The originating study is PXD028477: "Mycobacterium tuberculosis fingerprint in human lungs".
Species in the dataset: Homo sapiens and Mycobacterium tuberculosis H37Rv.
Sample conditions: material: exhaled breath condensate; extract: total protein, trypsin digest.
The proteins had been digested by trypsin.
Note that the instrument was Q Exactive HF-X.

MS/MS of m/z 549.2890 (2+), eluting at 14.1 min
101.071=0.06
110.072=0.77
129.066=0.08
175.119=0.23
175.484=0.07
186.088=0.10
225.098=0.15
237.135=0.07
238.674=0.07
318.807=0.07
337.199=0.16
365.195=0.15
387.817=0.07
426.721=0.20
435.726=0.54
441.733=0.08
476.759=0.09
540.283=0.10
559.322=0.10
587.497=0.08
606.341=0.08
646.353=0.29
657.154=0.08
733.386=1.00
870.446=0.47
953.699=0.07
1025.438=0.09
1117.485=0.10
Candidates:
- GAVHSSAIAER: 0.99
Modified residues: none; Calculated monoisotopic mass: 1096.5625 Da; Intensity explained: 81%; Backbone bonds with an ion: 6 of 10; Measured neutral mass: 1096.563 Da
Fragment matches:
y7: 733.386
immonium H: 110.072
y8++: 435.726
y8: 870.446
y6: 646.353
y1: 175.119
y8-H2O++: 426.721
a4: 337.199
internal HS: 225.098
b4: 365.195
y5: 559.322
prec-H2O++: 540.283
b2: 129.066
internal VH: 237.135
a2: 101.071